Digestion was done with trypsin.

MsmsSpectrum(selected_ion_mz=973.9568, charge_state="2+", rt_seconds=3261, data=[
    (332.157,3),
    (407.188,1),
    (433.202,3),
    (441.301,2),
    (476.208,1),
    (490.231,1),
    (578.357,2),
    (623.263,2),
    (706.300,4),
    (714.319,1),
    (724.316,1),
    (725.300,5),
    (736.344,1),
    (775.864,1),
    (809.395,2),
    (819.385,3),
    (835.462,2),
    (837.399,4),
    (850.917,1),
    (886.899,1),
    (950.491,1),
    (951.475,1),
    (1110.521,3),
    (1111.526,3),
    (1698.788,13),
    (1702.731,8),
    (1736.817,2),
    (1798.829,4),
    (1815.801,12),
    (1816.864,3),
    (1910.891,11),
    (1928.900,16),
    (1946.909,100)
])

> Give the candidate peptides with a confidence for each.
FTTTGDTIC(+57.02)DEQHPVIL - 99%

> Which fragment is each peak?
{"b(3)-H2O+": 332.157, "b(4)-H2O+": 433.202, "y(4)+": 441.301, "b(5)-H2O+": 490.231, "y(5)+": 578.357, "b(6)+": 623.263, "b(7)-H2O+": 706.300, "b(7)+": 724.316, "a(8)+": 809.395, "b(8)-H2O+": 819.385, "y(7)+": 835.462, "b(8)+": 837.399, "y(8)+": 950.491, "y(9)+": 1110.521, "y(9)+ isotope": 1111.526, "y(15)+": 1698.788, "b(15)+": 1702.731, "b(16)+": 1815.801, "prec+": 1946.909}

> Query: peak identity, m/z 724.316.
m/z 724.316 = b(7)+; the first 7 residues (FTTTGDT), charge 1+.